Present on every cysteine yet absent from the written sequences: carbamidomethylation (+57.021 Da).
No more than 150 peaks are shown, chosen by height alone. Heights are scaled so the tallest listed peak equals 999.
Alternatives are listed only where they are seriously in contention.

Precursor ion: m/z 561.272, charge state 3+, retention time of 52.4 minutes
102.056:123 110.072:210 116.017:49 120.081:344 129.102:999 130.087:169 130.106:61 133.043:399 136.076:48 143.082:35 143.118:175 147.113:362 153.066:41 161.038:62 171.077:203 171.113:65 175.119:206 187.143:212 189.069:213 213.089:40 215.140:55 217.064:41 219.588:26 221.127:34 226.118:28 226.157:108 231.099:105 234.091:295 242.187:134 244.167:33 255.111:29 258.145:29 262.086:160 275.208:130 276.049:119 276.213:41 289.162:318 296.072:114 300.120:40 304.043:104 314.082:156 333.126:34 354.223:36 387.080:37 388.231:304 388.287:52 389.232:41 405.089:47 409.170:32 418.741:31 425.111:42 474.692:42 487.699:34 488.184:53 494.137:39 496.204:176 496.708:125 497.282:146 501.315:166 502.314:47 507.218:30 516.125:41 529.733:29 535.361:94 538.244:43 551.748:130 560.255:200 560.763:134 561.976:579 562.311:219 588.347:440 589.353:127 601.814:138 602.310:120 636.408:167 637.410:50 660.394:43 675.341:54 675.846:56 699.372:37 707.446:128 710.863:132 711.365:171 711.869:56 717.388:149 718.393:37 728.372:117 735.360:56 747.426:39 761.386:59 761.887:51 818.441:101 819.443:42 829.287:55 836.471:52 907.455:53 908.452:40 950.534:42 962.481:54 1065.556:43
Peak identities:
| m/z | ion |
|---|---|
| 147.113 | y1 |
| 275.208 | y2 |
| 388.287 | y3 |
| 535.361 | y4 |
| 636.408 | y5 |
| 707.446 | y6 |
| 354.223 | y6++ |
| 418.741 | y7++ |
| 950.534 | y8 |
| 1065.556 | y9 |
| 601.814 | y10++ |
| 675.341 | y11++ |
| 710.863 | y12++ |
| 761.386 | y13++ |
| 262.086 | b2 |
| 333.126 | b3 |
| 488.184 | b8++ |
| 129.102 | y1-H2O |
| 130.087 | y1-NH3 |
| 300.120 | b5-H2O++ |
| 829.287 | b7-NH3 |
| 133.043 | a1 |
| 234.091 | a2 |
| 102.056 | imm(E) |
| 110.072 | imm(H) |
| 120.081 | imm(F) |
| 130.106 | y1-H2O M+1 |
| 276.213 | y2 M+1 |
| 602.310 | y10++ M+1 |
| 637.410 | y5 M+1 |
| 675.846 | y11++ M+1 |
| 711.365 | y12++ M+1 |
| 711.869 | y12++ M+2 |
| 761.887 | y13++ M+1 |
Putative IDs:
1) CTAFHDNEATFLKK (firm, 99%)
PTMs: only the fixed ones
Theoretical neutral mass: 1680.7930 Da
Intensity explained: 42%
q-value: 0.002
Specificity: one end was not made by the enzyme
Residues the ladder does not order: none

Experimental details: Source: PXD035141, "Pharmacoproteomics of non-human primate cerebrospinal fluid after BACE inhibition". Sample origin: Macaca mulatta. Experimental condition: material: cerebrospinal fluid. The digest was prepared with trypsin. Acquisition details: instrument Q Exactive, fragmentation HCD.